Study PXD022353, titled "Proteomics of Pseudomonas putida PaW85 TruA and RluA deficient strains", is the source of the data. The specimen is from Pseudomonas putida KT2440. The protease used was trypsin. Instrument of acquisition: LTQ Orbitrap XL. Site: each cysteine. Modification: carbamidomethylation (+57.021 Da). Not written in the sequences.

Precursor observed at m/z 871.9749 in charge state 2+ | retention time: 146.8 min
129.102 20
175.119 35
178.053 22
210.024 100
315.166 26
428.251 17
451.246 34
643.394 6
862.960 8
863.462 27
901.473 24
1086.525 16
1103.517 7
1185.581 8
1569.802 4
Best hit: SINLLVSDEELAQRR [strong]
Elemental formula: C73H127N23O26
Calculated mass: 1741.9323 Da
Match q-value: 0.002
Source protein: Dihydroxy-acid dehydratase (ilvD, Q88CQ2)
Location: 553-567
Species: Pseudomonas putida
Neutral mass: 1741.935 Da
Order taken from the database: S1-N3, L5-D8, L11-R14
What each peak is: {"y1": 175.119, "y5": 643.394, "y7++": 451.246, "b3": 315.166, "b4": 428.251, "y9-NH3": 1086.525, "y10-NH3": 1185.581, "parent-H2O++": 862.960, "parent-NH3++": 863.462}